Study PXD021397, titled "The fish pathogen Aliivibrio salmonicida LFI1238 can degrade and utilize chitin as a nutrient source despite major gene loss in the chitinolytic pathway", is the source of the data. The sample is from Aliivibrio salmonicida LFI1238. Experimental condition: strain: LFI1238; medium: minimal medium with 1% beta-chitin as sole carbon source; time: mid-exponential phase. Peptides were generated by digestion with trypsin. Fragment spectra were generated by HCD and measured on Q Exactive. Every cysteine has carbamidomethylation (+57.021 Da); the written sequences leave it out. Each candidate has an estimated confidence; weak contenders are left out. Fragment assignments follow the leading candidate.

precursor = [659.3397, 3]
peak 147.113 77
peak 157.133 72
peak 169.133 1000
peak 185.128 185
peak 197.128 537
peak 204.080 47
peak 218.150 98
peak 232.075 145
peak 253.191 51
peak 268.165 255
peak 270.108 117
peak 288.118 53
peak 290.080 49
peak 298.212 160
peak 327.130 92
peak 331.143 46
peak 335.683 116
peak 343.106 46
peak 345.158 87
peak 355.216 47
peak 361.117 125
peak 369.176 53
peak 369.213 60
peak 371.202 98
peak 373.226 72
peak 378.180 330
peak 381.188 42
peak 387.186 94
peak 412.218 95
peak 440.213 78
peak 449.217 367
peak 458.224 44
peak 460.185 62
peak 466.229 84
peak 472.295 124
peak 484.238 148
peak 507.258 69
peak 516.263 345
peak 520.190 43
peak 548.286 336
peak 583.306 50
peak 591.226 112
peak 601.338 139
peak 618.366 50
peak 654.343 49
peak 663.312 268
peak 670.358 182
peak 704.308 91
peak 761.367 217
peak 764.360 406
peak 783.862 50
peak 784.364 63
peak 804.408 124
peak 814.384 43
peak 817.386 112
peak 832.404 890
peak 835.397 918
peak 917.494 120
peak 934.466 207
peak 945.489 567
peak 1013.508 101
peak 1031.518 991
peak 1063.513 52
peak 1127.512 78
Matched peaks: {"y1 +K": 147.113, "y2 +A": 218.150, "y3 +C": 378.180, "y4 +A": 449.217, "y5 +V": 548.286, "y6 +D": 663.312, "y7 +T": 764.360, "y8 +A": 835.397, "y9 +V": 934.466, "y10 +P": 1031.518, "y10++": 516.263, "b3 +KLM": 373.226, "b4 +V": 472.295, "b5 +E": 601.338, "b6 +C": 761.367, "b6++": 381.188, "b7 +A": 832.404, "b8 +I": 945.489, "y8-H2O": 817.386, "y10-H2O": 1013.508, "y10-H2O++": 507.258, "b3-H2O": 355.216, "a7": 804.408, "a8": 917.494, "int(AI-CO)": 157.133, "int(PV-CO)": 169.133, "int(AI)": 185.128, "int(PV)": 197.128, "int(CA-CO)": 204.080, "int(CA)": 232.075, "int(PVA)": 268.165, "int(ATD-H2O)": 270.108, "int(ATD)": 288.118, "int(EC)": 290.080, "int(VAC)": 331.143, "int(ECA-H2O)": 343.106, "int(CAI)": 345.158, "int(ECA)": 361.117, "int(PVAT)": 369.213, "int(VATD)": 387.186, "int(VECA)": 460.185, "int(PVATD)": 484.238, "int(MVEC)": 520.190, "int(PVATDV)": 583.306}
Hits:
1. KLMVECAIPVATDVACAK (99%)
Modifications: only the fixed ones; Error: +1.6 ppm; Backbone bonds with an ion: 15 of 17; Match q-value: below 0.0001; Protein match: Phosphoglycerate kinase (pgk, B6EMW2); Position in protein: 244-261; Taxon: Aliivibrio salmonicida; Measured neutral mass: 1974.997 Da; Order not fixed by the main ion series: K1-M3